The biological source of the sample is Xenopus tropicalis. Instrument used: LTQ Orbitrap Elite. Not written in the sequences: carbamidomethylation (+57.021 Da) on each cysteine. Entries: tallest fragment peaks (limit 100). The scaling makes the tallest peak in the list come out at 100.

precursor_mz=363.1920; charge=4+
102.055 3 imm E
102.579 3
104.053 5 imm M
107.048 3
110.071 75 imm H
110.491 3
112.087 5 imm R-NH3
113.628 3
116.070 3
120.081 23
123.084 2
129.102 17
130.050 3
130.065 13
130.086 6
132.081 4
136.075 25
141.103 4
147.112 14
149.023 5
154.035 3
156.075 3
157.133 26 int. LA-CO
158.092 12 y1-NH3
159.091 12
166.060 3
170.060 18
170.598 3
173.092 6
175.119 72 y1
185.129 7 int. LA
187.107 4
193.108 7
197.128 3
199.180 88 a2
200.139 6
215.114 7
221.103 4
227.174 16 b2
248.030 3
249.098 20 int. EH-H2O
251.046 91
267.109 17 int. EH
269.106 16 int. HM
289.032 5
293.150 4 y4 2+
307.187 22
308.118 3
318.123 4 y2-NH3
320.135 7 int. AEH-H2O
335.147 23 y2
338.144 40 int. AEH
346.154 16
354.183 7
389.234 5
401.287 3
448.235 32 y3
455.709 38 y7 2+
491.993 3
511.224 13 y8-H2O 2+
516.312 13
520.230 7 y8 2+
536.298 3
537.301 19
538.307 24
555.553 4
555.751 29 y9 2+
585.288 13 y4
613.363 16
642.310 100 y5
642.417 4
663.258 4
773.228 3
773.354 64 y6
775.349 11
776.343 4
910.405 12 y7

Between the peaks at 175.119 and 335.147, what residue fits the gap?
The interval measures 160.028 and matches cysteine (C) with carbamidomethylation, residue mass 160.031.

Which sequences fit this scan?
LLLAEHMGHLCR [high, 99%]

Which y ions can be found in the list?
y1, y2, y3, y4, y5, y6, y7, y8 and y9.